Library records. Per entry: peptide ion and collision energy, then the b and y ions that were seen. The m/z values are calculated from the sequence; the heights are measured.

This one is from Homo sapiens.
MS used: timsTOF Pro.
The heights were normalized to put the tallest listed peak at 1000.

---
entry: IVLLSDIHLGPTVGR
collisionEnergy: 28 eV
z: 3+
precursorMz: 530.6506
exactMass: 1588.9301
data:
  529.309: 780  # y5
  576.312: 733  # y11++
  586.331: 933  # y6
  632.854: 593  # y12++
  689.396: 1000  # y13++
  699.415: 453  # y7
  738.930: 626  # y14++
  836.474: 673  # y8
  891.530: 507  # b8
  949.558: 600  # y9
  1151.617: 540  # y11

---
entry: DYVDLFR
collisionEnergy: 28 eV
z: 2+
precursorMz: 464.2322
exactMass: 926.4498
data:
  279.098: 304  # b2
  322.187: 198  # y2
  435.271: 487  # y3
  493.193: 293  # b4
  550.298: 754  # y4
  649.367: 1000  # y5
  812.430: 125  # y6

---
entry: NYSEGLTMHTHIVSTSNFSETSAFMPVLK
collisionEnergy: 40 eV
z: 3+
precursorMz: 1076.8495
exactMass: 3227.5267
data:
  359.265: 1000  # y3
  456.318: 836  # y4
  587.359: 595  # y5
  692.819: 595  # b12++
  734.427: 388  # y6
  742.354: 715  # b13++
  892.496: 776  # y8
  922.959: 862  # y17++
  936.931: 604  # b17++
  1053.981: 595  # b19++
  1118.502: 543  # b20++
  1167.083: 500  # y21++
  1169.026: 422  # b21++
  1209.618: 371  # y11
  1248.061: 345  # b23++
  1368.180: 621  # y25++

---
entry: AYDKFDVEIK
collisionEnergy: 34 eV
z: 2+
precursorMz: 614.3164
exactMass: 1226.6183
data:
  235.108: 451  # b2
  260.197: 760  # y2
  350.135: 600  # b3
  389.239: 703  # y3
  478.230: 474  # b4
  488.308: 474  # y4
  603.335: 423  # y5
  625.298: 337  # b5
  740.325: 1000  # b6
  750.403: 463  # y6
  839.393: 531  # b7
  878.498: 246  # y7
  968.436: 211  # b8
  993.525: 600  # y8

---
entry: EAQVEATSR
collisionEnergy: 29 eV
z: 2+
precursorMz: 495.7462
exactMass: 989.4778
data:
  434.236: 554  # y4
  563.278: 991  # y5
  662.347: 1000  # y6
  729.341: 732  # b7
  790.405: 821  # y7
  861.442: 652  # y8

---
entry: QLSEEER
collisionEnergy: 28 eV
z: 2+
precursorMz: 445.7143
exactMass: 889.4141
data:
  433.204: 520  # y3
  562.247: 840  # y4
  649.279: 829  # y5
  716.310: 414  # b6
  762.363: 1000  # y6

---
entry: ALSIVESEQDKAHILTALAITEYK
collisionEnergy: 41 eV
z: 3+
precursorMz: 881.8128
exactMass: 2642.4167
data:
  272.160: 408  # b3
  385.245: 359  # b4
  439.219: 495  # y3
  484.313: 663  # b5
  540.266: 424  # y4
  613.356: 321  # b6
  653.350: 255  # y5
  700.388: 348  # b7
  704.857: 1000  # b13++
  724.388: 571  # y6
  761.399: 49  # b14++
  817.941: 473  # b15++
  837.472: 402  # y7
  908.004: 76  # y16++
  908.509: 391  # y8
  972.525: 109  # y17++
  1009.556: 299  # y9
  1016.042: 679  # y18++
  1080.563: 370  # y19++
  1122.641: 527  # y10
  1130.097: 489  # y20++
  1186.639: 315  # y21++
  1230.155: 620  # y22++
  1235.725: 54  # y11
  1271.648: 489  # b12
  1372.783: 380  # y12
  1571.916: 304  # y14

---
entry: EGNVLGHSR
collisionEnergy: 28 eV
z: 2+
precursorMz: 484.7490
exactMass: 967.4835
data:
  456.231: 1000  # y4
  513.267: 333  # b5
  569.315: 338  # y5
  570.288: 369  # b6
  668.384: 559  # y6
  782.427: 492  # y7
  794.379: 313  # b8
  839.448: 256  # y8

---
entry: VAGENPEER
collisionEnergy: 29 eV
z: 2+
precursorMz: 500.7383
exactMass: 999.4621
data:
  357.177: 823  # b4
  433.204: 602  # y3
  530.257: 536  # y4
  644.300: 359  # y5
  773.342: 282  # y6
  826.358: 442  # b8
  830.364: 1000  # y7
  901.401: 448  # y8

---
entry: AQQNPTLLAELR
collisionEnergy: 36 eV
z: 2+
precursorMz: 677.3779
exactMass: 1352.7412
data:
  288.203: 175  # y2
  328.162: 194  # b3
  442.204: 157  # b4
  488.283: 192  # y4
  539.257: 168  # b5
  601.367: 293  # y5
  714.451: 110  # y6
  753.389: 284  # b7
  815.499: 110  # y7
  866.473: 153  # b8
  912.551: 1000  # y8
  937.510: 142  # b9
  1026.594: 662  # y9
  1154.653: 250  # y10

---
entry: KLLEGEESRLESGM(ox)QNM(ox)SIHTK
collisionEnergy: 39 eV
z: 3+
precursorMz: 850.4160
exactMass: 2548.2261
data:
  355.270: 579  # b3
  385.219: 965  # y3
  484.313: 746  # b4
  498.303: 324  # y4
  585.336: 579  # y5
  633.284: 1000  # y11++
  670.377: 851  # b6
  799.420: 588  # b7
  846.414: 702  # y7
  852.417: 790  # b15++
  886.452: 851  # b8
  974.472: 114  # y8
  1026.472: 500  # b18++
  1121.508: 526  # y9
  1178.529: 614  # y10
  1265.561: 518  # y11
  1394.604: 219  # y12

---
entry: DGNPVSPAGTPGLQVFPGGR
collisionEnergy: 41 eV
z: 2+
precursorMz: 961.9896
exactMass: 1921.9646
data:
  287.099: 1000  # b3
  570.252: 413  # b6
  760.410: 348  # y7
  896.411: 429  # b10
  1027.568: 364  # y10
  1185.637: 293  # y12
  1353.727: 217  # y14

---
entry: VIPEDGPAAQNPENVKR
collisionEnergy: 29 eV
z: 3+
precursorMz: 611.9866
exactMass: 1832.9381
data:
  303.214: 552  # y2
  371.714: 297  # y6++
  516.325: 448  # y4
  554.282: 483  # b5
  611.304: 698  # b6
  640.839: 628  # y12++
  645.368: 529  # y5
  698.352: 657  # y13++
  742.421: 523  # y6
  762.874: 604  # y14++
  811.400: 1000  # y15++
  830.420: 140  # b16++
  856.464: 366  # y7
  867.942: 512  # y16++
  984.522: 430  # y8
  1055.559: 326  # y9

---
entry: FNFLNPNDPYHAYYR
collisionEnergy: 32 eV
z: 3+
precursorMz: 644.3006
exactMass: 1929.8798
data:
  262.119: 383  # b2
  338.182: 575  # y2
  409.187: 950  # b3
  485.233: 773  # y7++
  501.246: 624  # y3
  572.283: 440  # y4
  599.767: 567  # y9++
  636.314: 887  # b5
  648.294: 724  # y10++
  705.315: 461  # y11++
  709.342: 454  # y5
  761.857: 610  # y12++
  835.392: 787  # y13++
  872.405: 688  # y6
  969.458: 1000  # y7
  1084.485: 496  # y8
  1198.528: 163  # y9
  1295.580: 177  # y10
  1409.623: 326  # y11